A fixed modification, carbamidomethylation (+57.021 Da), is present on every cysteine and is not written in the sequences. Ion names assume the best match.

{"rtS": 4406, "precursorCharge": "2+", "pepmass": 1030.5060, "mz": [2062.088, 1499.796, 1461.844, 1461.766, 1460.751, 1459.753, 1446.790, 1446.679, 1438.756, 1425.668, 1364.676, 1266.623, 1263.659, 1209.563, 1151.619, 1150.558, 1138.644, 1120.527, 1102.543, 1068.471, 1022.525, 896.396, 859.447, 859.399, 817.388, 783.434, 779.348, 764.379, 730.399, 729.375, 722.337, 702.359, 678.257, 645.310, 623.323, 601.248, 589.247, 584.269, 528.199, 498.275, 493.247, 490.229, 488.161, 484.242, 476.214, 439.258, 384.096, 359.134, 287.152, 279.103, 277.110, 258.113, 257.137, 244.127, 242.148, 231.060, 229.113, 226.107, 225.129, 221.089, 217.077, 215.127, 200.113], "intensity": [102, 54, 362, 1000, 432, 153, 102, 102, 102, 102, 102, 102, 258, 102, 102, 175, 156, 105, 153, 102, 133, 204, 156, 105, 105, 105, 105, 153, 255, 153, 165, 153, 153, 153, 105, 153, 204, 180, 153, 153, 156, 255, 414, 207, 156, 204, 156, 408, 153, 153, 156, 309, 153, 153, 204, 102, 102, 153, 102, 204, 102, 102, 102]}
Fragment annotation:
mz,ion
730.399,y5+
1150.558,y8+ +EYQ
1263.659,y9+ +I
1459.753,y11+ +PV
231.060,b2+ +DD
488.161,b4+ +QE
601.248,b5+ +I
623.323,y9-H2O++
779.348,b7-H2O+
1425.668,b12-H2O+
Proposed peptides:
* DDQEIPVIEYQLQQWR (confidence 90%)
PTMs: none
Elemental formula: C92H138N24O30
Calculated monoisotopic mass: 2059.0011 Da
Error: -1.8 ppm
Source protein: Acyl-coenzyme A oxidase (acox3, A0A8C7VDA5)
Residues: 355-370

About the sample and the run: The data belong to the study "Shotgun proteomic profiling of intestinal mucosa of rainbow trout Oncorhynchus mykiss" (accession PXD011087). Sample organism: Oncorhynchus mykiss. Recorded for this sample: material: posterior intestinal mucosa; treatment: Yersinia ruckeri biotype 2 (A7959-11) bath exposure; time: 3 days post exposure; extract: FASP tryptic digest. enzyme=trypsin. Spectra were acquired on TripleTOF 5600.